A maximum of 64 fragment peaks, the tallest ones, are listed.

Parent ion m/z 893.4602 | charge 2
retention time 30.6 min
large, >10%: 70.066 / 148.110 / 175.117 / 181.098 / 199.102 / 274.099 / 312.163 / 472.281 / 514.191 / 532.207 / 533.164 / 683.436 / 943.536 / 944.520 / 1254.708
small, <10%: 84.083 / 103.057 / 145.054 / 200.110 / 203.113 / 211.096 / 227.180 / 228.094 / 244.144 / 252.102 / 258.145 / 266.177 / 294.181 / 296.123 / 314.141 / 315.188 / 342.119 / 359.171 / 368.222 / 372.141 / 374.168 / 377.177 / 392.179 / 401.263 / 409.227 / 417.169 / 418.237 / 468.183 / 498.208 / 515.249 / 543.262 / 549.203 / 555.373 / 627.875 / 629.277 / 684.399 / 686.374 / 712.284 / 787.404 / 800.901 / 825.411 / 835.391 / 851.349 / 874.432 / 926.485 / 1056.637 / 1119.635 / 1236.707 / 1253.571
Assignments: y1 at 175.12, y6 at 683.44, y8 at 943.54, y8^2 at 472.28, y9 at 1056.64, y11 at 1254.71, y11^2 at 627.88, b4 at 417.17, b5 at 532.21, b6 at 629.28, y8-NH3 at 926.49, y11-H2O at 1236.71, b5-H2O at 514.19, b7-H2O at 712.28, b8-H2O at 825.41, b12-H2O at 1253.57, int. LL at 227.18, int. DPT-H2O at 296.12, int. DPT at 314.14, int. PYPAN at 543.26, immonium P at 70.07
Top hit: [Gln->pyro-Glu]-QFTGDPTLPYPANLLR
Confidence: 0.90
Mods: cyclisation to pyroglutamate on the N-terminus
Monoisotopic mass: 1784.9097 Da
Precursor mass error: -2.2 ppm
Cleavages seen: 7 of 15
Source protein: Amine oxidase (LOC725007, A0A7M7IS24)
Residues: 377-392
Organism: Apis mellifera
Measured neutral mass: 1784.906 Da
Residues the ladder does not order: Q1-G4, P9-Y10, P11-L15

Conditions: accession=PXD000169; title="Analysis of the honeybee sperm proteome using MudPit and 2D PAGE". Source species: Apis mellifera. Recorded for this sample: material: sperm; time: adult male, 2-3 weeks after emergence; method: MudPIT, strong cation exchange then C18, Agilent QTOF. Peptides were generated by digestion with trypsin.